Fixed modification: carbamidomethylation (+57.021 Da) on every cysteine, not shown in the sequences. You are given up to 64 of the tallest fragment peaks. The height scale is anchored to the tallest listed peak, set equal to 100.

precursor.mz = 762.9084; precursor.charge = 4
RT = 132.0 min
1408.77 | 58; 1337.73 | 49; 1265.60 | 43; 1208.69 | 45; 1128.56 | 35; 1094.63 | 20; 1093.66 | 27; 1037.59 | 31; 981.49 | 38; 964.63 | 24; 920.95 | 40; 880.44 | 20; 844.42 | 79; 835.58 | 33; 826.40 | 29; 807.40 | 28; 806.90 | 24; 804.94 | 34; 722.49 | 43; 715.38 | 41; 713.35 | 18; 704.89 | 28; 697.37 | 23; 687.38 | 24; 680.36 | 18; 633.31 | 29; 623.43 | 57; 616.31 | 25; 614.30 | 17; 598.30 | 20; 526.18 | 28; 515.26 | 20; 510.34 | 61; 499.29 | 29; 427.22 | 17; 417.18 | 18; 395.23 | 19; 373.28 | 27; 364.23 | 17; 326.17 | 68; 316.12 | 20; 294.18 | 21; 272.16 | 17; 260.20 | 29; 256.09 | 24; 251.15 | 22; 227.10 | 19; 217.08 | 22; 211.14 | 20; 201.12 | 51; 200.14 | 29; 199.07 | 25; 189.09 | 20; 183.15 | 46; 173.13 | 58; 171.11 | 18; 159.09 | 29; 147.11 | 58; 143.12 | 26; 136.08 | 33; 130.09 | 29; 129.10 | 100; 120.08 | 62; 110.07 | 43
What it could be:
1. AKWETVEPLDTGLSLAEDEELVLHLLK: 99%
PTMs: none; Molecular formula: C138H222N32O45; Calculated monoisotopic mass: 3047.6067 Da; Error: -0.7 ppm; Protein match: Probable ATP-dependent RNA helicase DDX10 (Ddx10, Q80Y44); Residues: 846-872; Measured neutral mass: 3047.604 Da
Marked peaks: 110.07 imm H; 129.10 y1-H2O; 130.09 y1-NH3; 143.12 int. GL-CO; 147.11 y1; 159.09 imm W; 171.11 int. GL; 173.13 int. TV-CO; 183.15 int. PL-CO; 200.14 b2; 201.12 int. TV; 211.14 int. PL; 227.10 int. EP; 251.15 int. LH; 260.20 y2; 272.16 int. TGL; 326.17 int. VEP; 364.23 int. LHL; 373.28 y3; 417.18 int. WET; 427.22 int. TVEP; 510.34 y4; 515.26 b4; 598.30 b5-H2O; 616.31 b5; 623.43 y5; 687.38 a6; 697.37 b6-H2O; 704.89 y12 2+; 715.38 b6; 722.49 y6; 804.94 y14 2+; 826.40 b7-H2O; 835.58 y7; 844.42 b7; 1093.66 y9; 1208.69 y10; 1337.73 y11; 1408.77 y12
Another precursor seems to contribute: ESDDPMAYIHFTAEGEVTFK, charge 3, m/z 763.01; its peaks: 217.08 b2; 294.18 y2; 395.23 y3; 680.36 y6; 880.44 y8; 981.49 y9; 1128.56 y10

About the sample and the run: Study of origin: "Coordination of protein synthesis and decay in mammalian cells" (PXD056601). Material from Mus musculus was analysed. The proteins underwent trypsin digestion. Measured on Orbitrap Exploris 480 (HCD).